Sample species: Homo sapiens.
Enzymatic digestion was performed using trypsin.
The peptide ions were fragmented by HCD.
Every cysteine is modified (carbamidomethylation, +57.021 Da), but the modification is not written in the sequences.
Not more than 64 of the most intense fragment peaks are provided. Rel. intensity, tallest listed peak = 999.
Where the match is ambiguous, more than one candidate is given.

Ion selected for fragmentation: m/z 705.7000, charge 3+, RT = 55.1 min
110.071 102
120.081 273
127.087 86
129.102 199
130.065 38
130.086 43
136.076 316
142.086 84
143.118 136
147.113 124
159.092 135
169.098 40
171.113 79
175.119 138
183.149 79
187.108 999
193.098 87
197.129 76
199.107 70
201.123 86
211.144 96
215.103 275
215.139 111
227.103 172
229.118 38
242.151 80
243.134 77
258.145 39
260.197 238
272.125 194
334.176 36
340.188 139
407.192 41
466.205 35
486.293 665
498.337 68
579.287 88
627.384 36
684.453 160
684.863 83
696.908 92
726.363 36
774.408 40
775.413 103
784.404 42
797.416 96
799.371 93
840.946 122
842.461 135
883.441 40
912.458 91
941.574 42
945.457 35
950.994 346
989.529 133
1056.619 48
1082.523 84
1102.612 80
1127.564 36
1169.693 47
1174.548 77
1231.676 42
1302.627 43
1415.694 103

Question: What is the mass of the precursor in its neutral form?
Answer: It is 2114.078 Da, since (m/z − 1.00728) × 3 gives that value.

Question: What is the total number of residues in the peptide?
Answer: Peptide length = 18 residues.

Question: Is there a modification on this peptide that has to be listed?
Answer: Yes, this peptide carries deamidation on Q9.

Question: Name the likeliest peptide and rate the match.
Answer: DVGYLAQHQ(deam)LFDQIPELK
Reliability: good

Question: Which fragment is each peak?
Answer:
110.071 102 imm H
120.081 273 imm F
127.087 86 unassigned
129.102 199 y1-H2O
130.065 38 unassigned
130.086 43 y1-NH3
136.076 316 imm Y
142.086 84 unassigned
143.118 136 unassigned
147.113 124 y1
159.092 135 unassigned
169.098 40 unassigned
171.113 79 unassigned
175.119 138 unassigned
183.149 79 IP-CO internal
187.108 999 a2
193.098 87 unassigned
197.129 76 unassigned
199.107 70 PE-CO internal
201.123 86 unassigned
211.144 96 IP internal
215.103 275 b2
215.139 111 Q(deam)L-CO internal
227.103 172 PE internal
229.118 38 unassigned
242.151 80 QI internal
243.134 77 Q(deam)L internal
258.145 39 unassigned
260.197 238 y2
272.125 194 b3
334.176 36 GYL internal
340.188 139 IPE internal
407.192 41 unassigned
466.205 35 AQHQ(deam) internal
486.293 665 y4
498.337 68 unassigned
579.287 88 unassigned
627.384 36 unassigned
684.453 160 unassigned
684.863 83 y11++
696.908 92 unassigned
726.363 36 unassigned
774.408 40 unassigned
775.413 103 y13-H2O++
784.404 42 y13++
797.416 96 unassigned
799.371 93 unassigned
840.946 122 y14++
842.461 135 y7
883.441 40 unassigned
912.458 91 unassigned
941.574 42 unassigned
945.457 35 unassigned
950.994 346 y16++
989.529 133 y8
1056.619 48 unassigned
1082.523 84 unassigned
1102.612 80 y9
1127.564 36 unassigned
1169.693 47 unassigned
1174.548 77 unassigned
1231.676 42 unassigned
1302.627 43 unassigned
1415.694 103 unassigned

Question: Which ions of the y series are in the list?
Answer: y1, y2, y4, y7, y8, y9, y11, y13, y14 and y16.